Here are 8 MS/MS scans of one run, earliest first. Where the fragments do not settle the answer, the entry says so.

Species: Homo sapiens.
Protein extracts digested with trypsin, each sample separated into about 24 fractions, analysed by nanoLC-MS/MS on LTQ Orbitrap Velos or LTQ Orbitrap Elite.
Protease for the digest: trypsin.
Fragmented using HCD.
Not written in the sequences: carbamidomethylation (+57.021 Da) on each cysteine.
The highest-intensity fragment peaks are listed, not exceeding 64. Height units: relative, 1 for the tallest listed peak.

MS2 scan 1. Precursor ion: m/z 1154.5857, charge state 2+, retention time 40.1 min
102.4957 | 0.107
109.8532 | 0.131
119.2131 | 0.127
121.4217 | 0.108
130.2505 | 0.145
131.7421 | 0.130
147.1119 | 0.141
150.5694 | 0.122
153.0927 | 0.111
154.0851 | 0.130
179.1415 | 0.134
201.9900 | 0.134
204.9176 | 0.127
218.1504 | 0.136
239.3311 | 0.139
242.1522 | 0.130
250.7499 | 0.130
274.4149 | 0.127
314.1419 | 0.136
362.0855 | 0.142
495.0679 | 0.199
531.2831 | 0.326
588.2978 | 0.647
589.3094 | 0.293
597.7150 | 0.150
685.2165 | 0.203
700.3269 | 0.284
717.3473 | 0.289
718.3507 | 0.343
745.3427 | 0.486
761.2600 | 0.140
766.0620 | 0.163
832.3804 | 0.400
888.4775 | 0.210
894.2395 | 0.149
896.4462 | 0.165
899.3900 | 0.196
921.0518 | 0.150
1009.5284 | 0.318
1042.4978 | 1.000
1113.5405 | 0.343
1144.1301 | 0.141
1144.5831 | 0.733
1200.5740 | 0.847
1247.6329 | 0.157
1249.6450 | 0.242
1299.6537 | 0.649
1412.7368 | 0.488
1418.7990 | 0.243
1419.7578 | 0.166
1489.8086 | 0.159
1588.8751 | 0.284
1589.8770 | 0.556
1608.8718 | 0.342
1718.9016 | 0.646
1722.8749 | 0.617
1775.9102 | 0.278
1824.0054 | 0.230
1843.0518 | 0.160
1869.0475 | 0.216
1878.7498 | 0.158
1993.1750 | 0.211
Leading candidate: QLNETGGPVLVSAPISPEEQDK, probability 0.99
Explained intensity: 39%
Marked peaks: 147.1119 (y1), 242.1522 (b2), 700.3269 (b7), 745.3427 (y6), 832.3804 (y7), 896.4462 (b9), 1009.5284 (b10), 1042.4978 (y9), 1113.5405 (y10), 1200.5740 (y11), 1249.6450 (b13-NH3), 1299.6537 (y12), 1412.7368 (y13), 1608.8718 (y15), 1722.8749 (y17)

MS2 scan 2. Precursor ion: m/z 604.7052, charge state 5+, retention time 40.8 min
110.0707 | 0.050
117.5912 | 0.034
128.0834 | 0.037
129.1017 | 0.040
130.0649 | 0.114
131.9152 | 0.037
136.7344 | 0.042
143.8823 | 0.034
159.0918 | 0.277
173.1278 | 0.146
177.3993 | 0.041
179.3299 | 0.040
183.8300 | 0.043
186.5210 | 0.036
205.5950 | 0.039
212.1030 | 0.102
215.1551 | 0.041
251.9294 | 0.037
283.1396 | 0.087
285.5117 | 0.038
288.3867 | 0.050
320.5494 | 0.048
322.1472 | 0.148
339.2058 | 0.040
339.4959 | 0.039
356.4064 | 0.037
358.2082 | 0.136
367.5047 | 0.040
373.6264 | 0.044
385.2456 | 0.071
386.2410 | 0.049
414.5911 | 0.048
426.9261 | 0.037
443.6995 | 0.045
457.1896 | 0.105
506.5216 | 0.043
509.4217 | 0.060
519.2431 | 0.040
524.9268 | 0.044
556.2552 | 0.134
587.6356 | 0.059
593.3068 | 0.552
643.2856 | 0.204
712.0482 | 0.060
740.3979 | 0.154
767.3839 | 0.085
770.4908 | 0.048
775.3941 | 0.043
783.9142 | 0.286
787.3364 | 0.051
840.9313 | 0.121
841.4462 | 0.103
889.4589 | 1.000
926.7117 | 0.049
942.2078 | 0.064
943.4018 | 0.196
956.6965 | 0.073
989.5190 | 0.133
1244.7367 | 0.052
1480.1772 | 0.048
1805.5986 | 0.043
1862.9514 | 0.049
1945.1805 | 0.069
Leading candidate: HTAM(ox)VSWGGVSIPNSPFRVNVGAGSHPNK, probability 0.90
Explained intensity: 65%
Marked peaks: 110.0707 (Imm-H), 129.1017 (y1-H2O), 159.0918 (Imm-W), 212.1030 (int. PN), 283.1396 (y5-NH3++), 322.1472 (b6++), 358.2082 (y3), 443.6995 (b8++), 457.1896 (b4), 556.2552 (b5), 593.3068 (y17+++), 643.2856 (b6), 712.0482 (y21+++), 740.3979 (y14++), 767.3839 (y8), 775.3941 (y15-NH3++), 783.9142 (y15++), 840.9313 (y16++), 889.4589 (y17++), 943.4018 (b9), 989.5190 (y19++)

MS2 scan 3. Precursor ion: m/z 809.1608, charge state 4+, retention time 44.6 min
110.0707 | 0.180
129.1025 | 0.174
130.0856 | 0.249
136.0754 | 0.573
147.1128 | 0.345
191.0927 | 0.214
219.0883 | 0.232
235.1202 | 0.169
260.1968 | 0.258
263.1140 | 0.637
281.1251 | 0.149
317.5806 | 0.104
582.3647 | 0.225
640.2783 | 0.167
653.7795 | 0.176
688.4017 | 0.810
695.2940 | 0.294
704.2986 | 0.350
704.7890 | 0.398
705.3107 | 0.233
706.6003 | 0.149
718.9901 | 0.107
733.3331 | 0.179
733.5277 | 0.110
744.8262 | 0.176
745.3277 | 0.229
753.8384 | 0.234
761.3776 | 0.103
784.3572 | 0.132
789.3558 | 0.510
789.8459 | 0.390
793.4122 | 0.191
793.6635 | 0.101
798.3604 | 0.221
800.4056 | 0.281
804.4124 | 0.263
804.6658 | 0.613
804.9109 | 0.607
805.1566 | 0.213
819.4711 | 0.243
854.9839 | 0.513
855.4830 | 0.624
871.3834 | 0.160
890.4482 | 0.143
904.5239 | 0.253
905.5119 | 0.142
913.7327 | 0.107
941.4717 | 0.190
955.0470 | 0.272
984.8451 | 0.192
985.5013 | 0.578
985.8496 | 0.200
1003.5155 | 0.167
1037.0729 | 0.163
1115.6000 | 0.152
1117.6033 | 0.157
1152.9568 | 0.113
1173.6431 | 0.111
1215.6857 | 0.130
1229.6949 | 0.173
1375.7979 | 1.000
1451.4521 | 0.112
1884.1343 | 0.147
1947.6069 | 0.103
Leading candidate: (carb)-THIQDNHDGTYTVAYVPDVTGRYTILIK, probability 0.90
Explained intensity: 50%
Marked peaks: 110.0707 (Imm-H), 129.1025 (y1-H2O), 130.0856 (y1-NH3), 136.0754 (Imm-Y), 147.1128 (y1), 260.1968 (y2), 582.3647 (y10++), 688.4017 (y12++), 704.7890 (b12-H2O++), 789.8459 (b14-H2O++), 804.6658 (p-H2O++++), 804.9109 (p-NH3++++), 805.1566 (p-NH3++++ 13C), 819.4711 (y14++), 854.9839 (y15++), 855.4830 (y15++ 13C), 871.3834 (b7-H2O), 904.5239 (y16++), 955.0470 (y17++), 984.8451 (y26+++), 1115.6000 (y20++), 1375.7979 (y12)

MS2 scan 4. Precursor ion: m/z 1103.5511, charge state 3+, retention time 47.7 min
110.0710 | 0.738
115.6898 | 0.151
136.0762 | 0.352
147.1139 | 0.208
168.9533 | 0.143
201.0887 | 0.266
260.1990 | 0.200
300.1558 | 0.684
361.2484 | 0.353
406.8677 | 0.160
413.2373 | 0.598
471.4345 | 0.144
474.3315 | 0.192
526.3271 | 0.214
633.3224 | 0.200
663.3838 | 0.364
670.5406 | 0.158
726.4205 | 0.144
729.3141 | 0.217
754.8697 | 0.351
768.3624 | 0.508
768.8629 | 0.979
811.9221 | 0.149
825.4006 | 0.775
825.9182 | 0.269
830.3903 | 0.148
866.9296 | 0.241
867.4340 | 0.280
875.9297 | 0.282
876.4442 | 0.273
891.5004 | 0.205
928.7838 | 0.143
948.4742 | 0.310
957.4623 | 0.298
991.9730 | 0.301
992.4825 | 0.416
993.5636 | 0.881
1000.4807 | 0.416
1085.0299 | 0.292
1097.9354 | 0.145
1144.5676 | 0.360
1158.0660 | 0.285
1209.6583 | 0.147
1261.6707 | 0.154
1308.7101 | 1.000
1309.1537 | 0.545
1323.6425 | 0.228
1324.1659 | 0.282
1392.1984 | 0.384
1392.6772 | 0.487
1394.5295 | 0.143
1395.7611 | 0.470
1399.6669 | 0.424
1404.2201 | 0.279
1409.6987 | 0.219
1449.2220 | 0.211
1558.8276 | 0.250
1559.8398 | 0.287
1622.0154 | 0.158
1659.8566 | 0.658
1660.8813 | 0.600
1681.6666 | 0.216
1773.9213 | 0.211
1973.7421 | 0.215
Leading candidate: AEVLIHNN(deam)ADGTYHITYSPAFPGTYTITIK, probability 0.55; alternatively AEVLIHN(deam)NADGTYHITYSPAFPGTYTITIK, probability 0.40
The doubt is over which residue is modified.
Marked peaks for the first candidate: 110.0710 (Imm-H), 136.0762 (Imm-Y), 147.1139 (y1), 201.0887 (b2), 260.1990 (y2), 300.1558 (b3), 361.2484 (y3), 413.2373 (b4), 474.3315 (y4), 526.3271 (b5), 663.3838 (b6), 768.8629 (b14++), 825.4006 (b15++), 866.9296 (b16-H2O++), 867.4340 (b16-H2O++ 13C), 875.9297 (b16++), 948.4742 (b17-H2O++), 957.4623 (b17++), 991.9730 (b18-H2O++), 992.4825 (b18-NH3++), 993.5636 (y9), 1085.0299 (b20++), 1308.7101 (y12), 1323.6425 (y24++), 1392.1984 (y25++), 1395.7611 (y13), 1399.6669 (b13), 1558.8276 (y14), 1559.8398 (y14 13C), 1659.8566 (y15)

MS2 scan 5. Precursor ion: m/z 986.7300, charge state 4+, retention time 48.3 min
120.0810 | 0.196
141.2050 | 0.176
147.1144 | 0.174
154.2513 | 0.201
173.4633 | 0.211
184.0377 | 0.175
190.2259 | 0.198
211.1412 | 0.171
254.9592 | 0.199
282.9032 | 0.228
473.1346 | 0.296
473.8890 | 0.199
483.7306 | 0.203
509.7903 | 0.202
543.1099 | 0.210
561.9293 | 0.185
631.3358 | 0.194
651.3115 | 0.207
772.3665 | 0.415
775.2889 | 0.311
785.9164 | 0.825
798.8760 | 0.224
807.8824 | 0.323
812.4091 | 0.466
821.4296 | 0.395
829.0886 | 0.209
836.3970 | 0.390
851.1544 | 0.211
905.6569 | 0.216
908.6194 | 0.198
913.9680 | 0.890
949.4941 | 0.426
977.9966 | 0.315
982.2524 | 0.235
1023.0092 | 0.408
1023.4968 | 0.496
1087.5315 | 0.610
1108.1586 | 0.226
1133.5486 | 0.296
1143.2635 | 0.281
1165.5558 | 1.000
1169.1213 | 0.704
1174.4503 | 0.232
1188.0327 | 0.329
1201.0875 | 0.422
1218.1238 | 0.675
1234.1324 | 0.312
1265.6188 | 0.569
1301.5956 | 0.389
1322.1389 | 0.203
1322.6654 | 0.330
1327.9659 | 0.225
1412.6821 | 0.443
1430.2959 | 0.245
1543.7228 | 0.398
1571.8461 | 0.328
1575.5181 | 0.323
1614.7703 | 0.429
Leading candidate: ASGRFGQDFSTFLEAGVEM(ox)AGQAPSQEDRAQVVSNLK, probability 0.90
Explained intensity: 41%
Marked peaks: 120.0810 (Imm-F), 147.1144 (y1), 483.7306 (b9++), 651.3115 (b12++), 772.3665 (b14++), 785.9164 (y14++), 798.8760 (b15-H2O++), 807.8824 (b15++), 821.4296 (y15++), 836.3970 (b16++), 913.9680 (y17++), 949.4941 (y18++), 1023.0092 (y19++), 1087.5315 (y20++), 1201.0875 (y23++), 1265.6188 (y24++), 1301.5956 (b12), 1322.1389 (y25++), 1543.7228 (b14), 1614.7703 (b15)

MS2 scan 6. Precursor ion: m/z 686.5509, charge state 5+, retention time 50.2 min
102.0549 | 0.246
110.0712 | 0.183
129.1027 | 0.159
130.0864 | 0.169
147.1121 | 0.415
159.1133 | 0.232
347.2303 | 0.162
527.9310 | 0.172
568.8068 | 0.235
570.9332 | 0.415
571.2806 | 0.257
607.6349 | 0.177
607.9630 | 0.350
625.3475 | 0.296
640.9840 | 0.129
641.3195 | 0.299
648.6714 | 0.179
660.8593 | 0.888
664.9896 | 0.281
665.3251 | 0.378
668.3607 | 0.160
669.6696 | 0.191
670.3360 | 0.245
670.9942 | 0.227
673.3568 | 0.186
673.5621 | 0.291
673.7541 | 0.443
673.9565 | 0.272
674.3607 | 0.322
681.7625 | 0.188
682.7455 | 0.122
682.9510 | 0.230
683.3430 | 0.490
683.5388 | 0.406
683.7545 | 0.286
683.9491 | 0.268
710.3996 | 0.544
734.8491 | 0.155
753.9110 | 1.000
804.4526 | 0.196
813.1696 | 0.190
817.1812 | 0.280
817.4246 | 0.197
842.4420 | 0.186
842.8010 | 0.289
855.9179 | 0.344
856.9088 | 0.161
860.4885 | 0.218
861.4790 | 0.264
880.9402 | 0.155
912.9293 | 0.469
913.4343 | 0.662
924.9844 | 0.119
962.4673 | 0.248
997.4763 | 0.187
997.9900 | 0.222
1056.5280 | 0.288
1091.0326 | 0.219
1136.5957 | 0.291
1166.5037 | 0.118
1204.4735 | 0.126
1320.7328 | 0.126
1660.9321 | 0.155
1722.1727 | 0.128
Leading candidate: (carb)-HNQRPTFRQMQLENVSVALEFLDRESIK, probability 0.90
Explained intensity: 32%
Marked peaks: 102.0549 (Imm-E), 110.0712 (Imm-H), 129.1027 (y1-H2O), 130.0864 (y1-NH3), 147.1121 (y1), 347.2303 (y3), 568.8068 (y9++), 625.3475 (y10++), 660.8593 (y11++), 670.3360 (b10++), 682.9510 (p-H2O^5), 710.3996 (y12++), 753.9110 (y13++), 860.4885 (y7), 924.9844 (y16++), 1136.5957 (y9), 1320.7328 (y11)

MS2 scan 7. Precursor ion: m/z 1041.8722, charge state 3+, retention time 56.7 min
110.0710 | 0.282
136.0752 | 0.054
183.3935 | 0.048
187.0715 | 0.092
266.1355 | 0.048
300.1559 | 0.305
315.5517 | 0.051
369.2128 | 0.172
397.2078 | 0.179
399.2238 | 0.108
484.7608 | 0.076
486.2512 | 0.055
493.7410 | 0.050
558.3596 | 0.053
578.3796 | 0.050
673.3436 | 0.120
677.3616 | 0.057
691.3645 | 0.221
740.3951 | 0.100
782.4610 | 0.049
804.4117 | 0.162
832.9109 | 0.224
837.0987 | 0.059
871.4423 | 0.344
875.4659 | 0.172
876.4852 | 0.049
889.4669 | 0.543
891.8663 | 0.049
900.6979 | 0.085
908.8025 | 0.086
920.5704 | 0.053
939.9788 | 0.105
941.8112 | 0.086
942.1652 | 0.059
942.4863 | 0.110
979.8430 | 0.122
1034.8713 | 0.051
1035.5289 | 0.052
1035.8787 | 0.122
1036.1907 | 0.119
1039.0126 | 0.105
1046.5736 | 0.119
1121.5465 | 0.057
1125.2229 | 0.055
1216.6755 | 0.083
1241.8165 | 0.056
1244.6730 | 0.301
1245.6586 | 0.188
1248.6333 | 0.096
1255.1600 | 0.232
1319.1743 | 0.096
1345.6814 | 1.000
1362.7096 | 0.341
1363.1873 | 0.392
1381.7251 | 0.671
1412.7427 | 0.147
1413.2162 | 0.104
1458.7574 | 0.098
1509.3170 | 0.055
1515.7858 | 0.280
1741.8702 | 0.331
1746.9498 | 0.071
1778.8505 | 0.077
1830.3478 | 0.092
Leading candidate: DALVSQPTRYLHPEGLPSDYTISFLFR with an M+1 precursor, probability 0.90
Explained intensity: 69%
Marked peaks: 110.0710 (Imm-H), 136.0752 (Imm-Y), 187.0715 (b2), 300.1559 (b3), 397.2078 (int. PEGL), 399.2238 (b4), 484.7608 (b9++), 486.2512 (b5), 673.3436 (y11++), 691.3645 (b12++), 782.4610 (y6), 804.4117 (b14++), 832.9109 (b15++), 871.4423 (y15++), 889.4669 (b16++), 939.9788 (y16++), 1035.5289 (p-H2O+++), 1035.8787 (p-NH3+++), 1039.0126 (b19++), 1046.5736 (y8), 1216.6755 (a11), 1244.6730 (b11), 1248.6333 (y10), 1255.1600 (y21++), 1319.1743 (y22++), 1345.6814 (y11), 1362.7096 (y23++), 1381.7251 (b12), 1458.7574 (y12), 1515.7858 (y13), 1741.8702 (y15)

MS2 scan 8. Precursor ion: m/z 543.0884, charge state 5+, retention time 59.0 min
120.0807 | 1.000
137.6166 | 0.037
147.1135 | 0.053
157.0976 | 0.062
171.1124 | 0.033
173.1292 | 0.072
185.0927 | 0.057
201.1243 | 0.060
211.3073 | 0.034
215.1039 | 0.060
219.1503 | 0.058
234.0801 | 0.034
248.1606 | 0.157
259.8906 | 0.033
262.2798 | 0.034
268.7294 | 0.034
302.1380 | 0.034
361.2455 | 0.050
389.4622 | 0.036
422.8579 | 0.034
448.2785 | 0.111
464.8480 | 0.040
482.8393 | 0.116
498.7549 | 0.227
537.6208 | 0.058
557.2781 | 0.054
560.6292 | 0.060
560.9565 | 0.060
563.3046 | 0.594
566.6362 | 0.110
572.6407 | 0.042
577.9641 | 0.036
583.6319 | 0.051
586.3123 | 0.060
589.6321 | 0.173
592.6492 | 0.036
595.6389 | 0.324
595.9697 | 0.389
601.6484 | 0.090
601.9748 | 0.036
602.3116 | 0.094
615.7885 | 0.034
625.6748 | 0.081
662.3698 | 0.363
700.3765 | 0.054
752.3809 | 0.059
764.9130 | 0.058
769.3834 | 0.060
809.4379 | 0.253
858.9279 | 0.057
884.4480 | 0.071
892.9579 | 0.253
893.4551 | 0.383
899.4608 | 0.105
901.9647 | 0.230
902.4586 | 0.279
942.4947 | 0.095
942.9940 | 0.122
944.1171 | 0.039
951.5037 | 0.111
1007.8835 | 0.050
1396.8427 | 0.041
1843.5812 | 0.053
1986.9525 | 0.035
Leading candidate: VTGPRLVSNHSLHETSSVFVDSLTK with an M+1 precursor, probability 0.65; alternatively VTGPRLVSN(deam)HSLHETSSVFVDSLTK, probability 0.25
The 1 Da shift has two readings: isotope or deamidation.
Marked peaks for the first candidate: 120.0807 (Imm-F), 147.1135 (y1), 173.1292 (a2), 201.1243 (b2), 215.1039 (int. VD), 248.1606 (y2), 302.1380 (int. VDS), 361.2455 (y3), 448.2785 (y4), 563.3046 (y5), 572.6407 (b16+++), 601.6484 (b17+++), 662.3698 (y6), 809.4379 (y7), 892.9579 (b17-H2O++), 893.4551 (b17-NH3++), 901.9647 (b17++), 902.4586 (b17++ 13C), 942.4947 (b18-H2O++), 942.9940 (b18-NH3++), 951.5037 (b18++)